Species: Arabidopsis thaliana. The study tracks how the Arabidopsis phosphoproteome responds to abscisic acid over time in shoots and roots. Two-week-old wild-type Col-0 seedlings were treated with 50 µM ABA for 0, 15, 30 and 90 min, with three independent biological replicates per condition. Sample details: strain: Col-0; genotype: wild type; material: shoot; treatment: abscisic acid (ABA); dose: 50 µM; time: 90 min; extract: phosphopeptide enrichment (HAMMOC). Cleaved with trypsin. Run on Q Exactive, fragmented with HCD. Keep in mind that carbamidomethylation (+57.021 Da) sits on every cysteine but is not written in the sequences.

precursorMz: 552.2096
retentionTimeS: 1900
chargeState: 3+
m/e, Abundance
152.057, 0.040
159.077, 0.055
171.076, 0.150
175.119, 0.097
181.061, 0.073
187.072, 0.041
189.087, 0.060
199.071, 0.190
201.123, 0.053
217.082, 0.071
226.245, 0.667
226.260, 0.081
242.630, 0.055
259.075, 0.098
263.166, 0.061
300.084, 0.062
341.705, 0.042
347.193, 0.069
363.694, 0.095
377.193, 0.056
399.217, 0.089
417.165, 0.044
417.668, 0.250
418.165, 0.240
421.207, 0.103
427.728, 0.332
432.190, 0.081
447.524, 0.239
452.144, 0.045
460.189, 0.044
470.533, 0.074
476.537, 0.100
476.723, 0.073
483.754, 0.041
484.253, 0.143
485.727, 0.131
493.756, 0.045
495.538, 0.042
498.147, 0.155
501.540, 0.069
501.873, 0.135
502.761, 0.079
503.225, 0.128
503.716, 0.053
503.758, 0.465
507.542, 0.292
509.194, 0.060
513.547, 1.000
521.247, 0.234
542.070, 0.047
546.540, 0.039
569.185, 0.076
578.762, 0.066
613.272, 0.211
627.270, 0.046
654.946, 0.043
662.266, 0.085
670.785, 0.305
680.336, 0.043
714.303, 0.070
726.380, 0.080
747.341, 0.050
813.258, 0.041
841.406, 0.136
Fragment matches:
* 347.193 = y3
* 484.253 = y4
* 242.630 = y4 2+
* 726.380 = y6
* 363.694 = y6 2+
* 841.406 = y7
* 421.207 = y7 2+
* 485.727 = y8 2+
* 521.247 = y9 2+
* 578.762 = y10 2+
* 662.266 = y11 2+
* 509.194 = y13 3+
* 217.082 = b2
* 476.723 = y8-H2O 2+
* 613.272 = y11-H3PO4 2+
* 670.785 = y12-H3PO4 2+
* 714.303 = y13-H3PO4 2+
* 199.071 = b2-H2O
* 189.087 = a2
* 546.540 = prec-NH3 3+
Interpretation: ESDS[+79.9663]DAEDLEHAEK
P(correct): 99%
Modified residues: phosphorylation on S4
Monoisotopic mass: 1653.6043 Da
Error: +1.6 ppm
Share of listed intensity explained: 28%
Residues the ladder does not order: L9-E10, A12-K14